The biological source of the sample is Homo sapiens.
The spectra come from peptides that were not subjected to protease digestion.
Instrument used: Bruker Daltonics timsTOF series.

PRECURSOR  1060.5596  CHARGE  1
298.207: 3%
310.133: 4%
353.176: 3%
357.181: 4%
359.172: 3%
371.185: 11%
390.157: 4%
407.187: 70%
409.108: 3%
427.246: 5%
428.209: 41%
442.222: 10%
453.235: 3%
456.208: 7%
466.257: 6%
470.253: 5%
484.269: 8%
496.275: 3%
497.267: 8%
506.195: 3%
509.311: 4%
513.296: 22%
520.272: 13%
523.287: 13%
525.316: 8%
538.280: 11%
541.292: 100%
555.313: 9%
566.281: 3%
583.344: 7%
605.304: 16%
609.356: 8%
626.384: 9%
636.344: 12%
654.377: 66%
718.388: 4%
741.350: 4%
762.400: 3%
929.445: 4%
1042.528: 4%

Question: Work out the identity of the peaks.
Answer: y2 at 310.133 | int(QEL-H2O) at 353.176 | int(QEL) at 371.185 | y3 at 407.187 | b4 at 428.209 | int(VQEL) at 470.253 | int(QELL) at 484.269 | a5 at 513.296 | y4 at 520.272 | b5-H2O at 523.287 | b5 at 541.292 | a6 at 626.384 | b6 at 654.377 | y6 at 762.400

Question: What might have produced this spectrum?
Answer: AVQELLPQY (prob. 0.99)